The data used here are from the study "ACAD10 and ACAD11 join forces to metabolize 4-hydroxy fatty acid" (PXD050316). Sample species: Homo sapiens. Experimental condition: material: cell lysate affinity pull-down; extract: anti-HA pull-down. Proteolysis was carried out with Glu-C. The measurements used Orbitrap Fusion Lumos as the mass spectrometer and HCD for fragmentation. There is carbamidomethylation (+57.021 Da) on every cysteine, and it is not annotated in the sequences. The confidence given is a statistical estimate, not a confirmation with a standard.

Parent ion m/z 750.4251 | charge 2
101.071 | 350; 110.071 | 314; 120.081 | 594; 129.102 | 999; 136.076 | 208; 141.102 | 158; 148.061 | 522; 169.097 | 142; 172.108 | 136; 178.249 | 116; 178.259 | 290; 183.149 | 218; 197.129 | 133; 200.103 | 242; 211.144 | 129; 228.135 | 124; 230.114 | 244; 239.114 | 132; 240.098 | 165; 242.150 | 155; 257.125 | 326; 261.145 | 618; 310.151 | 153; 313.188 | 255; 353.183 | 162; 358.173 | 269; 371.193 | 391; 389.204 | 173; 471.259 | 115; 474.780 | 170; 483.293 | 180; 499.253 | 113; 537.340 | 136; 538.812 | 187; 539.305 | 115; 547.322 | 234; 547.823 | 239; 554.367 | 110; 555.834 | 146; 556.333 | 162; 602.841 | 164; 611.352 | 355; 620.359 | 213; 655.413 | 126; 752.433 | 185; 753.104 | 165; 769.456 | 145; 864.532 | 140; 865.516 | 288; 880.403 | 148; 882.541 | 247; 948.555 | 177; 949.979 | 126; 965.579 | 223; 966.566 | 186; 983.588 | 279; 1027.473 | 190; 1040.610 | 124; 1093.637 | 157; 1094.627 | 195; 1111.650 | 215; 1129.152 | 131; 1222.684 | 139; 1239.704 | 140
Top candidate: QAIKITNLTQQLE (confidence 0.99)
Modifications: none
Explained intensity: 59%
Cleavages seen: 10 of 12
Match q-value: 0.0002
Taxon: Homo sapiens
Observed mass: 1498.836 Da
Order taken from the database: Q1-A2, K4-I5
Fragment ions:
a1	101.071
y1	148.061
a2	172.108
b2	200.103
internal NL	228.135
internal TQ	230.114
internal QL	242.150
internal QQ	257.125
y2	261.145
b3	313.188
internal TQQ	358.173
y3-H2O	371.193
y3	389.204
internal LTQQ	471.259
b9-H2O²⁺	483.293
y4-H2O	499.253
b5-NH3	537.340
b10-H2O²⁺	547.322
b10-H2O²⁺ 13C	547.823
b5	554.367
b10²⁺	556.333
b11-H2O²⁺	611.352
b11²⁺	620.359
b6	655.413
b7-NH3	752.433
b7	769.456
b8-H2O	864.532
b8-NH3	865.516
b8	882.541
b9-H2O	965.579
b9-NH3	966.566
b9	983.588
b10-H2O	1093.637
b10-NH3	1094.627
b10	1111.650
b11-NH3	1222.684
b11	1239.704